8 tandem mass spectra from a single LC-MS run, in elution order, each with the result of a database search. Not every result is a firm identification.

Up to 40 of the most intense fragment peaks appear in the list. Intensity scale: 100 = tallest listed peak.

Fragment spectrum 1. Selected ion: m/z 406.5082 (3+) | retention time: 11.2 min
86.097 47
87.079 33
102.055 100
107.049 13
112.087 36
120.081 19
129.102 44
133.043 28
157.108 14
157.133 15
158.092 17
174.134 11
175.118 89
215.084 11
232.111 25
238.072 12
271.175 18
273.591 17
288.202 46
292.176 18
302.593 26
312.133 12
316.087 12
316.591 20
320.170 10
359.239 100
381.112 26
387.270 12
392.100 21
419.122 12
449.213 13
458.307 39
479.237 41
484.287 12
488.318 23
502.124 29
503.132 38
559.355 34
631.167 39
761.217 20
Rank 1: RYEEEVALR with an iron(III) ion in place of three protons (+52.911 Da); the site is not settled
How sure: fairly high
Labelled peaks: [(86.097, "imm(L/I)"), (102.055, "imm(E)"), (112.087, "imm(R-NH3)"), (157.108, "y1-H2O+"), (158.092, "y1-NH3+"), (175.118, "y1+"), (271.175, "y2-NH3+"), (288.202, "y2+"), (292.176, "a2+"), (316.087, "b4++"), (320.170, "b2+"), (359.239, "y3+"), (458.307, "y4+"), (502.124, "b3+"), (631.167, "b4+")]

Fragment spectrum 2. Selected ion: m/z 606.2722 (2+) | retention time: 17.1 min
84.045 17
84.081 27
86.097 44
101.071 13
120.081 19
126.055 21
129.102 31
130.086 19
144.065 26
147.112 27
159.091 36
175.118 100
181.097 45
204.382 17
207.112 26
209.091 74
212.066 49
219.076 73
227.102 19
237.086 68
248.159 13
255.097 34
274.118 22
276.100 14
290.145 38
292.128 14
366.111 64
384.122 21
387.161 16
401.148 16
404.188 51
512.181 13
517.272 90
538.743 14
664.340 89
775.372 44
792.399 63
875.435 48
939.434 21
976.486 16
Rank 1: [Acetyl]-ETM[Oxidation]QFLNDR
How sure: medium
Labelled peaks: [(84.045, "imm(E-H2O)"), (86.097, "imm(L/I)"), (101.071, "imm(Q)"), (120.081, "imm(F)"), (144.065, "a1+"), (175.118, "y1+"), (255.097, "b2-H2O+"), (276.100, "int(M[Oxidation]Q)"), (290.145, "y2+"), (387.161, "y3-NH3+"), (404.188, "y3+"), (517.272, "y4+"), (664.340, "y5+"), (775.372, "y6-NH3+"), (792.399, "y6+"), (875.435, "y7-CH4SO+"), (939.434, "y7+"), (976.486, "y8-CH4SO+")]

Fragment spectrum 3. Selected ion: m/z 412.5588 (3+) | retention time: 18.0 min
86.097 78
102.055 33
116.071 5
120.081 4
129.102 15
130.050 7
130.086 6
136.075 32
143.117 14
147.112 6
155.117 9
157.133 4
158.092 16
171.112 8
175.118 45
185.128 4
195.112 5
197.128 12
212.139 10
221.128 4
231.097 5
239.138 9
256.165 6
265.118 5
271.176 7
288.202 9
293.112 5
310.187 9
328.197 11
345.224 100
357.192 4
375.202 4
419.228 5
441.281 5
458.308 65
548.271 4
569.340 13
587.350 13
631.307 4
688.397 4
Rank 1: [Delta:H(2)C(2)]-TKYETELGLR
How sure: fairly high
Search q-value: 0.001 | Protein match: Keratin, type I cuticular Ha1 (Krt31, Q61765) | Taxon: Mus musculus
Labelled peaks: [(86.097, "imm(L/I)"), (102.055, "imm(E)"), (136.075, "imm(Y)"), (143.117, "int(LG-CO)"), (158.092, "y1-NH3+"), (171.112, "int(LG)"), (175.118, "y1+"), (231.097, "int(ET)"), (239.138, "b2-NH3+"), (256.165, "b2+"), (265.118, "int(YE-CO)"), (271.176, "y2-NH3+"), (288.202, "y2+"), (293.112, "int(YE)"), (328.197, "y3-NH3+"), (345.224, "y3+"), (419.228, "b3+"), (441.281, "y4-NH3+"), (458.308, "y4+"), (548.271, "b4+"), (569.340, "y5-H2O+"), (587.350, "y5+"), (631.307, "b5-H2O+"), (688.397, "y6+")]

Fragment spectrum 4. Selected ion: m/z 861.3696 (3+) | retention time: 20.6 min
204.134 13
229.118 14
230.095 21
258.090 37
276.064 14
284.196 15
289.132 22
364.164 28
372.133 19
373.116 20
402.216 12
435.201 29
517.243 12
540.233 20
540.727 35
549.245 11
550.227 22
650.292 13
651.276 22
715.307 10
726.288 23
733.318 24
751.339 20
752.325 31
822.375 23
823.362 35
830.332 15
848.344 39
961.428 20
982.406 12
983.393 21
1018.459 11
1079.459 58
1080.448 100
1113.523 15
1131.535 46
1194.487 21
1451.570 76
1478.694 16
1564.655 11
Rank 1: GLLDSEDC[Carbamidomethyl]KLPC[Carbamidomethyl]N[Deamidated]PC[Carbamidomethyl]ATTNAC[Carbamidomethyl]GK
How sure: fairly high
Formula: C102H168N30O40S4 | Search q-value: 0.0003
Labelled peaks: [(204.134, "y2+"), (229.118, "int(LD)"), (230.095, "int(PC[Carbamidomethyl]-CO)"), (258.090, "int(PC[Carbamidomethyl])"), (276.064, "int(DC[Carbamidomethyl])"), (284.196, "b3+"), (289.132, "int(C[Carbamidomethyl]K)"), (364.164, "y3+"), (373.116, "int(PC[Carbamidomethyl]N[Deamidated])"), (402.216, "int(C[Carbamidomethyl]KL)"), (435.201, "y4+"), (517.243, "int(DC[Carbamidomethyl]KL)"), (540.233, "y10++"), (549.245, "y5+"), (650.292, "y6+"), (726.288, "y13++"), (751.339, "y7+"), (752.325, "b13++"), (822.375, "y8+"), (982.406, "y9+"), (1018.459, "b9+"), (1079.459, "y10+"), (1113.523, "b10-H2O+"), (1131.535, "b10+"), (1194.487, "y11+"), (1451.570, "y13+"), (1564.655, "y14+")]

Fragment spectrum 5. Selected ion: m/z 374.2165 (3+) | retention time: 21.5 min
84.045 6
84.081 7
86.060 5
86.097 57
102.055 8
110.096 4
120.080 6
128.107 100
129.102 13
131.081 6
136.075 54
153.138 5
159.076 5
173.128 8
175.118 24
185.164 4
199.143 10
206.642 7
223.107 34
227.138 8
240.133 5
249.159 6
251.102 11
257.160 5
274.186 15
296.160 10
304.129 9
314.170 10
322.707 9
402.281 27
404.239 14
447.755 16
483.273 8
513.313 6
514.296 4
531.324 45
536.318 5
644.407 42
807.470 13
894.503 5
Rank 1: [Acetyl]-LASYLEKVR
How sure: fairly high
Formula: C51H85N13O15 | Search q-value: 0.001 | Protein match: Keratin, type I cuticular Ha5 (Krt35, Q497I4) | Taxon: Mus musculus
Labelled peaks: [(84.045, "imm(E-H2O)"), (84.081, "imm(K-NH3)"), (86.097, "imm(L/I)"), (102.055, "imm(E)"), (128.107, "a1+"), (131.081, "int(AS-CO)"), (136.075, "imm(Y)"), (159.076, "int(AS)"), (175.118, "y1+"), (199.143, "a2+"), (223.107, "int(SY-CO)"), (227.138, "b2+"), (251.102, "int(SY)"), (257.160, "y2-NH3+"), (274.186, "y2+"), (296.160, "b3-H2O+"), (314.170, "b3+"), (322.707, "y5++"), (402.281, "y3+"), (404.239, "y6++"), (447.755, "y7++"), (483.273, "y8++"), (513.313, "y4-H2O+"), (514.296, "y4-NH3+"), (531.324, "y4+"), (644.407, "y5+"), (807.470, "y6+"), (894.503, "y7+")]

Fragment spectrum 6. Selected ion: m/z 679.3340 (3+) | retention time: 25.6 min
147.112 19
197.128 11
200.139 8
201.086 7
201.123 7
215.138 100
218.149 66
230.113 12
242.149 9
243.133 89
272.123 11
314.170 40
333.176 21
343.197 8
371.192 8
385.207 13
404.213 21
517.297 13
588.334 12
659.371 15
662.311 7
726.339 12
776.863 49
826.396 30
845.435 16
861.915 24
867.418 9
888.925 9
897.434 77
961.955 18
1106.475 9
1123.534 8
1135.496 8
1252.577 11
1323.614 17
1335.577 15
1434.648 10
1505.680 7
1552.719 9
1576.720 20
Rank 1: LEGAIAQAEQQGEAALTDAK + a sodium ion in place of a proton (+21.982 Da) (site open)
How sure: low
Labelled peaks: [(147.112, "y1+"), (200.139, "y2-H2O+"), (201.086, "int(AE)"), (201.123, "y2-NH3+"), (215.138, "a2+"), (218.149, "y2+"), (242.149, "int(GAI)"), (243.133, "b2+"), (333.176, "y3+"), (343.197, "a4+"), (371.192, "b4+"), (776.863, "y15++"), (888.925, "y18-NH3++"), (897.434, "y9+"), (961.955, "y19++"), (1552.719, "y15+")]

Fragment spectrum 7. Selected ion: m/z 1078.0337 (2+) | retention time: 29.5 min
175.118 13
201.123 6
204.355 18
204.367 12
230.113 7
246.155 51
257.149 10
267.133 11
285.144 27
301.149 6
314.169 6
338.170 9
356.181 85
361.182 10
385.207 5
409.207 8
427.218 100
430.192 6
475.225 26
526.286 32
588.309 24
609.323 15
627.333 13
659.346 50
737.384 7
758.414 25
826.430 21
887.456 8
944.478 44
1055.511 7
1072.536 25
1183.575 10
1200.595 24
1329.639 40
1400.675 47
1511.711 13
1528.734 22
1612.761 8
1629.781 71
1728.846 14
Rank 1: [Acetyl]-LEAAVTQAEQQGEVALNDAR
How sure: medium
Labelled peaks: [(175.118, "y1+"), (201.123, "int(VT)"), (230.113, "int(TQ)"), (246.155, "y2+"), (257.149, "a2+"), (267.133, "b2-H2O+"), (285.144, "b2+"), (301.149, "int(TQA)"), (338.170, "b3-H2O+"), (356.181, "b3+"), (361.182, "y3+"), (409.207, "b4-H2O+"), (427.218, "b4+"), (430.192, "int(TQAE)"), (475.225, "y4+"), (526.286, "b5+"), (588.309, "y5+"), (609.323, "b6-H2O+"), (627.333, "b6+"), (659.346, "y6+"), (737.384, "b7-H2O+"), (758.414, "y7+"), (826.430, "b8+"), (887.456, "y8+"), (944.478, "y9+"), (1055.511, "y10-NH3+"), (1072.536, "y10+"), (1183.575, "y11-NH3+"), (1200.595, "y11+"), (1329.639, "y12+"), (1400.675, "y13+"), (1511.711, "y14-NH3+"), (1528.734, "y14+"), (1612.761, "y15-NH3+"), (1629.781, "y15+"), (1728.846, "y16+")]

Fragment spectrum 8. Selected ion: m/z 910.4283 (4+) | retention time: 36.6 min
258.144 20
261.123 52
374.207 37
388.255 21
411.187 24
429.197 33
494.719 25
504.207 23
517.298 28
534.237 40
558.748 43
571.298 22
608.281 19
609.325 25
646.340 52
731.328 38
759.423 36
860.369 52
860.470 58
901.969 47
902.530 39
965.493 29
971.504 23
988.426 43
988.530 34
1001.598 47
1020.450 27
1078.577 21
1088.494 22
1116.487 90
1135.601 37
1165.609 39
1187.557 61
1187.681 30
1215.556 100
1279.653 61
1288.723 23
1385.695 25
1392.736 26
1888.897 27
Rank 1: IRDWC[Carbamidomethyl]EQQVPYLC[Carbamidomethyl]PDYQSYFQTIEELQK with an M+2 precursor
How sure: high
Formula: C163H238N40O51S2 | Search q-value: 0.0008
Labelled peaks: [(258.144, "y2-NH3+"), (261.123, "int(PY)"), (374.207, "int(PYL)"), (388.255, "y3+"), (494.719, "b7++"), (504.207, "int(PDYQ)"), (517.298, "y4+"), (534.237, "int(PYLC[Carbamidomethyl])"), (558.748, "b8++"), (571.298, "b4+"), (608.281, "b9++"), (646.340, "y5+"), (731.328, "b5+"), (759.423, "y6+"), (860.369, "b6+"), (860.470, "y7+"), (971.504, "y8-NH3+"), (988.426, "b7+"), (988.530, "y8+"), (1088.494, "a8+"), (1116.487, "b8+"), (1135.601, "y9+"), (1187.557, "a9+"), (1215.556, "b9+"), (1385.695, "y11+"), (1888.897, "y15+")]

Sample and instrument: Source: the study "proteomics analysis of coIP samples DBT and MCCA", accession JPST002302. Taxonomy: Mus musculus. Sample details: treatment: anti-MCCA antibody pull-down. Digestion of the proteins employed trypsin. Data were collected with HCD fragmentation on Q Exactive.